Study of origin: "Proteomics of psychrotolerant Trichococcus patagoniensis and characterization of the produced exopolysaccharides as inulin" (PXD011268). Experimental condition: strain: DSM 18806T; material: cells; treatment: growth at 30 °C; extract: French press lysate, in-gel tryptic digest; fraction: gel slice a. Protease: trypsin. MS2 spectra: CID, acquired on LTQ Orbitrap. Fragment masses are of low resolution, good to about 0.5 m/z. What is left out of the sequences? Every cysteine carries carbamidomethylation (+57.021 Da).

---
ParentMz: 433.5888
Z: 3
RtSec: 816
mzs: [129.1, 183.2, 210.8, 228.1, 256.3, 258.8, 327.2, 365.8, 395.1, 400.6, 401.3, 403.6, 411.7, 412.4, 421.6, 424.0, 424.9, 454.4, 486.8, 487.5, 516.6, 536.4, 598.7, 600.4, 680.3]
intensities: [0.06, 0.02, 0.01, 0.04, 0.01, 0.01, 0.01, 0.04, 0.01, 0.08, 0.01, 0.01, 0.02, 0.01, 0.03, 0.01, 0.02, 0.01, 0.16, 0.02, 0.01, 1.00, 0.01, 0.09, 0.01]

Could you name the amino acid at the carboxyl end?
Arginine [R].

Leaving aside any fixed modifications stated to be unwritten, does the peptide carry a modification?
No modifications to list.

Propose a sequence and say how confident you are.
VKVIEVDRQGR
Conf.: 99%

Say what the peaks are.
| m/z | ion |
|---|---|
| 228.1 | b2+ |
| 365.8 | y6++ |
| 400.6 | y10+++ |
| 486.8 | y8++ |
| 536.4 | y9++ |
| 600.4 | y10++ |

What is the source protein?
Polyribonucleotide nucleotidyltransferase (pnp, A0A2T5IRH4), residues 678 to 688.

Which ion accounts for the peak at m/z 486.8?
What appears at m/z 486.8 is y8++, namely the last 8 residues (IEVDRQGR), charge 2+.